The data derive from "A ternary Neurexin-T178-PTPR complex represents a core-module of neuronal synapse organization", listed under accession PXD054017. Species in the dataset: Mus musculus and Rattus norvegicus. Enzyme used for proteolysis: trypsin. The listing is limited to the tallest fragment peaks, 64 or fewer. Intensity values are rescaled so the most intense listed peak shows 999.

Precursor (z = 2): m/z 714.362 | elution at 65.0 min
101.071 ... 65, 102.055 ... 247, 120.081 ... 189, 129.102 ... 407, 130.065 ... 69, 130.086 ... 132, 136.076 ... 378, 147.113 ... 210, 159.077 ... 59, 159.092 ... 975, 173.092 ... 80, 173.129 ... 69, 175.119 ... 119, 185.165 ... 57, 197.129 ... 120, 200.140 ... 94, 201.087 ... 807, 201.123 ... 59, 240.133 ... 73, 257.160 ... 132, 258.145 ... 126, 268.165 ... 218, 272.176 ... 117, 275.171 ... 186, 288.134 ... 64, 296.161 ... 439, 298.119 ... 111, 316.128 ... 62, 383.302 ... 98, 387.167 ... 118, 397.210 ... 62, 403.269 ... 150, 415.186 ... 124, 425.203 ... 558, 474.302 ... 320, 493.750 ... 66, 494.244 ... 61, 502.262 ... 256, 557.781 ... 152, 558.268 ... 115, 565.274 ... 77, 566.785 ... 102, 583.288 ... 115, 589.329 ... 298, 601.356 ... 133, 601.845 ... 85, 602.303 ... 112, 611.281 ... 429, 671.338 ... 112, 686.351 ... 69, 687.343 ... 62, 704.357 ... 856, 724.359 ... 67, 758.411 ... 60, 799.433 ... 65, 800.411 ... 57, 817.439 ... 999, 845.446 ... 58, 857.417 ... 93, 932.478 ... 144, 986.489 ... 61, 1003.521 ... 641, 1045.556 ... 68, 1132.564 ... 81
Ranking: {"(pyro)-QLAEWLDDAKQK": "99%"}
Modified residues: cyclisation to pyroglutamate on the N-terminus
Formula: C64H98N16O21
Residues whose order the peaks leave open: Q1-L2
Assignments: 101.071: immonium Q; 102.055: immonium E; 129.102: y1-H2O; 130.086: y1-NH3; 147.113: y1; 159.092: immonium W; 173.092: int(AE-CO); 197.129: a2; 200.140: int(AK); 201.087: int(AE); 257.160: y2-H2O; 258.145: y2-NH3; 268.165: a3; 275.171: y2; 288.134: int(EW-CO); 296.161: b3; 298.119: int(EW-H2O); 316.128: int(EW); 387.167: int(AEW); 397.210: a4; 403.269: y3; 425.203: b4; 474.302: y4; 493.750: y8-NH3²⁺; 502.262: y8²⁺; 557.781: y9-H2O²⁺; 558.268: y9-NH3²⁺; 566.785: y9²⁺; 583.288: a5; 589.329: y5; 602.303: y10²⁺; 611.281: b5; 686.351: y6-H2O; 704.357: y6; 724.359: b6; 799.433: y7-H2O; 800.411: y7-NH3; 817.439: y7; 986.489: y8-NH3; 1003.521: y8; 1132.564: y9